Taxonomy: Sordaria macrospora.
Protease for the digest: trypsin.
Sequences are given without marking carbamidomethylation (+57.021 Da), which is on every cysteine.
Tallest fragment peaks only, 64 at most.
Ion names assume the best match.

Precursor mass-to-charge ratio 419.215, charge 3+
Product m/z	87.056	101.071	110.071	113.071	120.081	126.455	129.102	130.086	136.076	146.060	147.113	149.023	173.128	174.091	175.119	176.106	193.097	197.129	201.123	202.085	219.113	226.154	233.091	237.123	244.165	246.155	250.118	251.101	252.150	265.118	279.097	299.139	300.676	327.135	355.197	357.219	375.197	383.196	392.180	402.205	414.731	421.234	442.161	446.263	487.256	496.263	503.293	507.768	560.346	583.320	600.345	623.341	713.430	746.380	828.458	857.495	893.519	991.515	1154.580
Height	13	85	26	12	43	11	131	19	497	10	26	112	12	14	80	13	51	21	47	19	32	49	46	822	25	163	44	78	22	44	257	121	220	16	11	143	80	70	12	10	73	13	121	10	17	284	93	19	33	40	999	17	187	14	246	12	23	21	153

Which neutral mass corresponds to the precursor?
The expression (m/z − 1.00728) × 3 evaluates to 1254.623 Da.

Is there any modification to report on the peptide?
No, nothing to report.

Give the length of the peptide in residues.
Number of residues: 10.

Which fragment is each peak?
m/z 175.12: y1+
m/z 246.16: y2+
m/z 375.20: y3+
m/z 503.29: y4+
m/z 252.15: y4++
m/z 600.35: y5+
m/z 300.68: y5++
m/z 713.43: y6+
m/z 357.22: y6++
m/z 828.46: y7+
m/z 414.73: y7++
m/z 991.52: y8+
m/z 496.26: y8++
m/z 1154.58: y9+
m/z 265.12: b2+
m/z 583.32: y5-NH3+
m/z 487.26: y8-H2O++
m/z 237.12: a2+
m/z 226.15: internal PK
m/z 251.10: internal YD-CO
m/z 279.10: internal YD
m/z 299.14: internal YY-CO
m/z 327.14: internal YY
m/z 355.20: internal PKE
m/z 392.18: internal YDL
m/z 442.16: internal YYD
m/z 136.08: imm. Y

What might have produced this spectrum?
TYYDLPKEAR
Assignment confidence: high, 99%

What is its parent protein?
Adenylosuccinate synthetase (SMACR_09309, A0A8S8ZKW7), residues 385 to 394.

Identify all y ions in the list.
y1, y2, y3, y4, y5, y6, y7, y8 and y9.